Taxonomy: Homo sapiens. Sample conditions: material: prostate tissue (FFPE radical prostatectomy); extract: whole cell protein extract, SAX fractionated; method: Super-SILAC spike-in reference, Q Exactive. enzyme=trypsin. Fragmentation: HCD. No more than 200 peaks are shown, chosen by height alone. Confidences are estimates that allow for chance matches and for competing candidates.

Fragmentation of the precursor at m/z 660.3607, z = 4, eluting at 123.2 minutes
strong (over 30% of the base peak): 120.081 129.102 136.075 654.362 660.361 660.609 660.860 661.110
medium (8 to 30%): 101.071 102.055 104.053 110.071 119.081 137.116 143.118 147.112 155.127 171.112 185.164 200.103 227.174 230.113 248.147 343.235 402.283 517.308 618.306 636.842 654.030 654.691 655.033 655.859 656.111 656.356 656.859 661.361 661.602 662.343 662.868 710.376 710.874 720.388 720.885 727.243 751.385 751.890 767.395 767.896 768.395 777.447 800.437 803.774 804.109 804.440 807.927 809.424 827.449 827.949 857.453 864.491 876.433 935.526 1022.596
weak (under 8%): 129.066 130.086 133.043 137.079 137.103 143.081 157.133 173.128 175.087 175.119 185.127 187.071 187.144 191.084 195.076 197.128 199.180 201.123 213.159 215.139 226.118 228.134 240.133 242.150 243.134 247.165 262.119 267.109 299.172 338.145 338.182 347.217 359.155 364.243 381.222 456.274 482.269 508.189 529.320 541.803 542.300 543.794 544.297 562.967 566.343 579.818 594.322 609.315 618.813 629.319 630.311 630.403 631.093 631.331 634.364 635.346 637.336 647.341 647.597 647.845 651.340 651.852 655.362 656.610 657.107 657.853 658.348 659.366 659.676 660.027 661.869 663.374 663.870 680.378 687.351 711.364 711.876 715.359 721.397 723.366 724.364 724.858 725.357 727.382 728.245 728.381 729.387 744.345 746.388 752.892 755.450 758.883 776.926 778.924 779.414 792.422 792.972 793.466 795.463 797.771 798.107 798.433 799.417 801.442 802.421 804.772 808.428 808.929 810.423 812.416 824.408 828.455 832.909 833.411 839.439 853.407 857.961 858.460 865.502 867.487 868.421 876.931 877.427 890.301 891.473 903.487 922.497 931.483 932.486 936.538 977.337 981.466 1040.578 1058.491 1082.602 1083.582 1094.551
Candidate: TQEKEQIKTLN(deam)NKFASFIDKVR, 0.95
Mods: deamidation on N11; Formula: C117H192N32O37; Precursor error: +0.4 ppm; Organism: Homo sapiens; Observed mass: 2637.414 Da
Matched peaks: 101.071 -> Q immonium; 102.055 -> E immonium; 120.081 -> F immonium; 175.119 -> y1; 230.113 -> b2; 343.235 -> int(IKT); 359.155 -> b3; 402.283 -> y3; 517.308 -> y4; 541.803 -> y9++; 542.300 -> y9++ isotope; 543.794 -> b9++; 544.297 -> b9++ isotope; 630.403 -> y5; 654.362 -> y11-NH3++; 655.859 -> prec-H2O++++; 656.111 -> prec-NH3++++; 656.356 -> prec-NH3++++ isotope; 656.610 -> prec-NH3++++ 2nd isotope; 656.859 -> prec-NH3++++ 3rd isotope; 657.853 -> b11++; 660.361 -> prec++++; 660.609 -> prec++++ isotope; 660.860 -> prec++++ 2nd isotope; 661.110 -> prec++++ 3rd isotope; 662.868 -> y11++; 663.374 -> y11++ isotope; 663.870 -> y11++ 2nd isotope; 720.388 -> y12++; 720.885 -> y12++ isotope; 744.345 -> b6; 746.388 -> b19+++; 776.926 -> y13++; 777.447 -> y6; 778.924 -> b13++; 803.774 -> y20+++; 804.109 -> y20+++ isotope; 804.440 -> y20+++ 2nd isotope; 804.772 -> y20+++ 3rd isotope; 827.449 -> y14++; 827.949 -> y14++ isotope; 828.455 -> y14++ 2nd isotope; 839.439 -> b7-H2O; 864.491 -> y7; 865.502 -> y7 isotope; 922.497 -> b16-H2O++; 931.483 -> b16++; 935.526 -> y8; 1082.602 -> y9